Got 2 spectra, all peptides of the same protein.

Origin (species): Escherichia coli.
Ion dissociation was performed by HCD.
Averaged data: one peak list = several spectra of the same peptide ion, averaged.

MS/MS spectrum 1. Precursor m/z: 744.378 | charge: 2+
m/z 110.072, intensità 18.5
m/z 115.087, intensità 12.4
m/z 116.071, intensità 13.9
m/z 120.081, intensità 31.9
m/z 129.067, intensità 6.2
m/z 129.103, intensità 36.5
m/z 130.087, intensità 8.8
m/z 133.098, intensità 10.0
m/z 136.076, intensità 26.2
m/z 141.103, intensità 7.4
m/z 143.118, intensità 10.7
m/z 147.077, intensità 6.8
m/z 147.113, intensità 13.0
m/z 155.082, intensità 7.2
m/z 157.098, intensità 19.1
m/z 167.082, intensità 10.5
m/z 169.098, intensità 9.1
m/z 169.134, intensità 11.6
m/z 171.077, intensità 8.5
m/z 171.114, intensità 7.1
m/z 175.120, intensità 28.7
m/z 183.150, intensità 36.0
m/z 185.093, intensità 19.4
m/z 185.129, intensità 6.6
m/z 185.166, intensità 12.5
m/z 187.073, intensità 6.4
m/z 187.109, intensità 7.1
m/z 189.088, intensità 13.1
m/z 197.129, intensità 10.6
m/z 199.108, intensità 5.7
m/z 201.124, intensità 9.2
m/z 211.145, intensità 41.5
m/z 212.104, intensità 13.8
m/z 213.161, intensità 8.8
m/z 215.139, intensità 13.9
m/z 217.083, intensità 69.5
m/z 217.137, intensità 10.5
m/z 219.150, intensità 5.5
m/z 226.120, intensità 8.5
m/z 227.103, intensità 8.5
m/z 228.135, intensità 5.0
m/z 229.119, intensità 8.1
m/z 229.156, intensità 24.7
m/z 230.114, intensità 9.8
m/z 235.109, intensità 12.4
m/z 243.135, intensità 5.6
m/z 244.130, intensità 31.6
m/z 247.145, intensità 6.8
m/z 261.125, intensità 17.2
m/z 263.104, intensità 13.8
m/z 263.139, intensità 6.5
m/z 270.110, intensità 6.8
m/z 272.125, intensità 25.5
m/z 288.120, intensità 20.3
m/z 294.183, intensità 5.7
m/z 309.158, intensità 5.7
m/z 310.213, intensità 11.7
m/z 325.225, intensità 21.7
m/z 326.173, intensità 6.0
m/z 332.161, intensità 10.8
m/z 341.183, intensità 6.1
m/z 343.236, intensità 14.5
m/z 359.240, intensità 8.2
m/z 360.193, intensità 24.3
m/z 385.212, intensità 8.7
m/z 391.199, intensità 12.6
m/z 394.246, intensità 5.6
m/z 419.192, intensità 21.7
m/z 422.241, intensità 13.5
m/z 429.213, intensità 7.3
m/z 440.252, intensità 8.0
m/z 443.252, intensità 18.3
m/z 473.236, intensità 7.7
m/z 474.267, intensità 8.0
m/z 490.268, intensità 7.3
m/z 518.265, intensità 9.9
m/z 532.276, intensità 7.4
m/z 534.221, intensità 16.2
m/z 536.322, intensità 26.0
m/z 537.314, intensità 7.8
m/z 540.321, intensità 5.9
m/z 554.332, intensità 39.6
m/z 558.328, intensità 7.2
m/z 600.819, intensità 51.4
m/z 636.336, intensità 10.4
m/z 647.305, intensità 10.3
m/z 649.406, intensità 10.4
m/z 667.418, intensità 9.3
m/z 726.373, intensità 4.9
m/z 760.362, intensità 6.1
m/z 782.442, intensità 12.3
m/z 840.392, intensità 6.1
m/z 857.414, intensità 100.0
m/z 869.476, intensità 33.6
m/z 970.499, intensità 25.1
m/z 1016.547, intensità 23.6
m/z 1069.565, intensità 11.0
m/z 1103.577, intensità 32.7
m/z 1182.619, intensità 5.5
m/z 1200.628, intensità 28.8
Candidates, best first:
- GVDFVIPGNDDAIR: 0.99
Annotated peaks: 175.120 y1 +R | 359.240 y3 +AI | 474.267 y4 +D | 760.362 y7 +GND | 857.414 y8 +P | 429.213 y8 2+ | 970.499 y9 +I | 1069.565 y10 +V | 157.098 b2 +GV | 272.125 b3 +D | 419.192 b4 +F | 518.265 b5 +V | 840.392 y8-NH3 | 129.103 a2 | 244.130 a3 | 391.199 a4 | 490.268 a5 | 310.213 VIP internal | 120.081 imm(F)

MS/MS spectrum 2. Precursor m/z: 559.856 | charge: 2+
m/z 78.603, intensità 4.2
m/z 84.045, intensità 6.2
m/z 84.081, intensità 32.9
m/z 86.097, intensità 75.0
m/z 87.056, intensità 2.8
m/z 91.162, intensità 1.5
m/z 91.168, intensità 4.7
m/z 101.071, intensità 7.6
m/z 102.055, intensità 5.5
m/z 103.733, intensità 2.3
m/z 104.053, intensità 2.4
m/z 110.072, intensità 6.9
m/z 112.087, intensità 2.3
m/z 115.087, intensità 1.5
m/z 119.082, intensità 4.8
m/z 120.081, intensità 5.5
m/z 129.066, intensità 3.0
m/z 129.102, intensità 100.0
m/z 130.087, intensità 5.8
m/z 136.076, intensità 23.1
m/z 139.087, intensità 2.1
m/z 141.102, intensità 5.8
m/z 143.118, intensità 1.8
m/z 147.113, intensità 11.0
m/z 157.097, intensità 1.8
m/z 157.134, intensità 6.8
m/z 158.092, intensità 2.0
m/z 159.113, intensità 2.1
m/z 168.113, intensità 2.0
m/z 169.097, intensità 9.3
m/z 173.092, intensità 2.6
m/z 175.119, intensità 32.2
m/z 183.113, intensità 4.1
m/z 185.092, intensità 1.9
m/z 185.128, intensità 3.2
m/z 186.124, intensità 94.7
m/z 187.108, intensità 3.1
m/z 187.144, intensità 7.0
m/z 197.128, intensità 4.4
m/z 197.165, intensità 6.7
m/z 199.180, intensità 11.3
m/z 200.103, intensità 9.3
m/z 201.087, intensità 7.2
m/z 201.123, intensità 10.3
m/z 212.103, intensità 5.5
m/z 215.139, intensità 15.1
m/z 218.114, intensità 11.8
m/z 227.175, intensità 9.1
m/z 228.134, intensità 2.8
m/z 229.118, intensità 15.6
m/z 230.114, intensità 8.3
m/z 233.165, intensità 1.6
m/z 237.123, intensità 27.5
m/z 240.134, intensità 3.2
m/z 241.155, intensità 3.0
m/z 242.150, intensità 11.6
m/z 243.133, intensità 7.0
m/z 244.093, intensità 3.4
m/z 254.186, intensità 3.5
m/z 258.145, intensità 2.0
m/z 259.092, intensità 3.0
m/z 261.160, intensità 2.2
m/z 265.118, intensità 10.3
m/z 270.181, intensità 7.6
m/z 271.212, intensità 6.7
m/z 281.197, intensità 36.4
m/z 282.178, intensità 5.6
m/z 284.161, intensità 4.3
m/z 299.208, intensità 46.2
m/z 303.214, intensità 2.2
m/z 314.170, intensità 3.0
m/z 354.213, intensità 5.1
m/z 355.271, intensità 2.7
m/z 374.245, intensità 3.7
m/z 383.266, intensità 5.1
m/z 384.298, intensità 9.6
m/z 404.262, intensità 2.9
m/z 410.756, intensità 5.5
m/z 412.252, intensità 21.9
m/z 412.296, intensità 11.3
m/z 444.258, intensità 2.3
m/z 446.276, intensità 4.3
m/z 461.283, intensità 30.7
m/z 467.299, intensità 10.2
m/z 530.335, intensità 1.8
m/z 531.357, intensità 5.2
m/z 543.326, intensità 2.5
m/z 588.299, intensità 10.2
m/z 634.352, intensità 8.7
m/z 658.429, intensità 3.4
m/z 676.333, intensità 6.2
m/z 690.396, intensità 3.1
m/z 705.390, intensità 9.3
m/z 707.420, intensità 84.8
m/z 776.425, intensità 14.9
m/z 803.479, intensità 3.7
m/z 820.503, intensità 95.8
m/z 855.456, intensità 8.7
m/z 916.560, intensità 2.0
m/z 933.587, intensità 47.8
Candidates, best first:
- GKILFVGTKR: 0.99
Annotated peaks: 175.119 y1 +R | 303.214 y2 +K | 404.262 y3 +T | 461.283 y4 +G | 707.420 y6 +FV | 354.213 y6 2+ | 820.503 y7 +L | 410.756 y7 2+ | 933.587 y8 +I | 467.299 y8 2+ | 186.124 b2 +GK | 299.208 b3 +I | 412.296 b4 +L | 658.429 b6 +FV | 158.092 y1-NH3 | 444.258 y4-NH3 | 543.326 y5-NH3 | 690.396 y6-NH3 | 803.479 y7-NH3 | 916.560 y8-NH3 | 168.113 b2-H2O | 169.097 b2-NH3 | 281.197 b3-H2O | 282.178 b3-NH3 | 271.212 a3 | 384.298 a4 | 129.102 VG-CO internal | 157.097 VG internal | 199.180 IL-CO internal | 227.175 IL internal | 233.165 LF-CO internal | 240.134 VGT-H2O internal | 258.145 VGT internal | 261.160 LF internal | 355.271 KIL internal | 374.245 ILF internal | 84.081 imm(K-NH3) | 86.097 imm(L/I) | 112.087 imm(R-NH3) | 120.081 imm(F)

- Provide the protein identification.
  Small ribosomal subunit protein uS2 (rpsB, P0A7V0).

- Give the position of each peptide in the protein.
  GKILFVGTKR (65-74), GVDFVIPGNDDAIR (195-208).

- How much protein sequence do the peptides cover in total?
  10% coverage, from 24 of 241 residues.